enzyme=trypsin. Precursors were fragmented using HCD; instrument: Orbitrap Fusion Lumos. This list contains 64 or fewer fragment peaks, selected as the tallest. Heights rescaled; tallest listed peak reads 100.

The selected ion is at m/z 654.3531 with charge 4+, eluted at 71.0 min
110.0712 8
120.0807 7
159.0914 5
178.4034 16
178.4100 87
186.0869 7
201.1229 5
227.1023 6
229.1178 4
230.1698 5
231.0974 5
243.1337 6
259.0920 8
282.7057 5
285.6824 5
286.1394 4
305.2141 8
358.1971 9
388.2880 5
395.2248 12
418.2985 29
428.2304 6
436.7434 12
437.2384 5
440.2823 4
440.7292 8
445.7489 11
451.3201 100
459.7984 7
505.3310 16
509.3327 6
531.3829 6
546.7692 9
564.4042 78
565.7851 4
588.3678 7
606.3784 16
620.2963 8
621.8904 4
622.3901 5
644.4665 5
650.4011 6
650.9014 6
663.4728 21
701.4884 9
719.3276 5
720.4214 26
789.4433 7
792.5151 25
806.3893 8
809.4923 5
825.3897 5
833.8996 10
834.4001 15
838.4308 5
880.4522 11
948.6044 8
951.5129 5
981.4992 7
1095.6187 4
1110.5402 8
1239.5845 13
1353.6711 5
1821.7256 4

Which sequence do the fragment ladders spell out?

The precursor's neutral mass is 2613.383 Da, given m/z 654.3531 and charge 4+.

The y ladder begins at 19.018 (water plus a proton) and is read from the C-terminus:
y1 451.3201: +432.3023 = K(+304.21)
y2 564.4042: +113.0841 = L/I
y3 663.4728: +99.0686 = V
y4 792.5151: +129.0423 = E
y(n) 948.6044: +156.0893 = a gap, perhaps R, or G + V
Gap between the last y ion and the whole peptide (MH+): 1665.79 = an unassigned stretch

The b ladder begins at 1.007 (a proton) and is read from the N-terminus:
b1 418.2985: +417.2912 = L/I with the terminal +304.21
b2 505.3310: +87.0325 = S
b3 606.3784: +101.0474 = T
b4 720.4214: +114.0430 = N
b5 880.4522: +160.0308 = C(+57.02)
b6 981.4992: +101.0470 = T
b7 1110.5402: +129.0410 = E
b8 1239.5845: +129.0443 = E

The complement of y 948.6044 lies 427.21 from b 1239.5845: an unassigned stretch

These steps get as far as (+304.21)-LSTNC(+57.02)TEE<427.21><156.0893>EVLK(+304.21), leaving the gaps open. Mass does not tell L from I, so L stands for either.

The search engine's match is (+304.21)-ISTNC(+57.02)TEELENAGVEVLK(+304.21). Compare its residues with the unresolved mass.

427.21: LENA, 427.207 by calculation
156.0893: GV, 156.090 by calculation
Total: 2613.382 Da calculated, 2613.383 Da from the precursor.

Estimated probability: 0.99
Identified fragments: y(1) = 451.3201; y(2) = 564.4042; y(2)²⁺ = 282.7057; y(3) = 663.4728; y(4) = 792.5151; y(6) = 948.6044; b(1) = 418.2985; b(2) = 505.3310; b(3) = 606.3784; b(4) = 720.4214; b(5) = 880.4522; b(6) = 981.4992; b(7) = 1110.5402; b(8) = 1239.5845; b(3)-H2O = 588.3678; internal NA = 186.0869; internal VE-CO = 201.1229; internal VE = 229.1178; internal TE = 231.0974; internal EL = 243.1337; internal EE = 259.0920; internal GVE = 286.1394; intact tag = 305.2141